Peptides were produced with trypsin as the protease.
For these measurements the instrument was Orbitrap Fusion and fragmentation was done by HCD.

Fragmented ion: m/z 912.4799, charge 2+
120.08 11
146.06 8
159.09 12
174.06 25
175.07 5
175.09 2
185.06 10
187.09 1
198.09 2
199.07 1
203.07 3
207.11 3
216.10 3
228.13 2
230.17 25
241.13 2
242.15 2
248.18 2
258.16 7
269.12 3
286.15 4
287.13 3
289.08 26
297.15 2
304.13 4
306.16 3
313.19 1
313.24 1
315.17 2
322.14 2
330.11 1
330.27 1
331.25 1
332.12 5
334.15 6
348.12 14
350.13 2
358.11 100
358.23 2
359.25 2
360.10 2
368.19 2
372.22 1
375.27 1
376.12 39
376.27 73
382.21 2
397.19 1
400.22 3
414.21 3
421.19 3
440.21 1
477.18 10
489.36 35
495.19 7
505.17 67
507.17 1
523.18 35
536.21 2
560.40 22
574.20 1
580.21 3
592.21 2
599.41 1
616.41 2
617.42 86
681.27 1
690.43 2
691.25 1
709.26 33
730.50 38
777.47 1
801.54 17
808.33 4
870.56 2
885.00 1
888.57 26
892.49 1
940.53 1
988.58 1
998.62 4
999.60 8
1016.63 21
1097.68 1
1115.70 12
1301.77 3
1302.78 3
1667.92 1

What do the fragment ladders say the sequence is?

At charge 2+, a precursor m/z of 912.4799 gives a neutral mass of 1822.945 Da.

Start at 19.018 (water plus a proton) and follow the y series from the C-terminus:
y1 376.27: +357.25 = K(+229.16)
y2 489.36: +113.09 = L/I
y3 560.40: +71.04 = A
y4 617.42: +57.02 = G
y5 730.50: +113.08 = L/I
y6 801.54: +71.04 = A
y7 888.57: +87.03 = S
y8 1016.63: +128.06 = Q
y9 1115.70: +99.07 = V
y10 1301.77: +186.07 = W
Gap from the last y ion to MH+: 522.18 = an unread stretch

For the b series, read from the N-terminus and start from a proton (1.007):
b1 174.06: +173.05 = M with the terminal +42.01
b2 289.08: +115.02 = D
b3 376.12: +87.04 = S
b4 523.18: +147.06 = F
b5 709.26: +186.08 = W
b6 808.33: +99.07 = V

matched_peptide = [Acetyl]-MDSFWVQSAIGAIK[TMT6plex]; calculated_mass = 1822.949 Da. The mass differences alone cannot distinguish L from I.

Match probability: 0.99
Peak labels:
mz,ion
358.11,b3-18
617.42,y4
376.27,y1
505.17,b4-18
376.12,b3
730.50,y5
489.36,y2
523.18,b4
709.26,b5
888.57,y7
289.08,b2
174.06,b1
230.17,cleaved tag
560.40,y3
1016.63,y8
801.54,y6
348.12,a3
1115.70,y9
159.09,imm W
120.08,imm F
185.06,int(DS-18)
146.06,a1
999.60,y8-17
495.19,a4
258.16,int(WV-28)
334.15,int(FW)
175.07,int(DS-28)
332.12,int(DSF-18)
286.15,int(WV)
998.62,y8-18
808.33,b6
1302.78,y10 13C
287.13,int(QSA)
269.12,int(QSA-18)
400.22,int(QSAI)
203.07,int(DS)
216.10,int(QS)
1301.77,y10
306.16,int(FW-28)
421.19,int(SFW)
414.21,int(WVQ)
228.13,int(VQ)
198.09,int(QS-18)
315.17,int(VQS)
242.15,int(AIG)
536.21,int(DSFW)
870.56,y7-18
359.25,y1-17
297.15,int(VQS-18)
350.13,int(DSF)
691.25,b5-18
313.19,int(AIGA)
599.41,y4-18
681.27,a5
1097.68,y9-18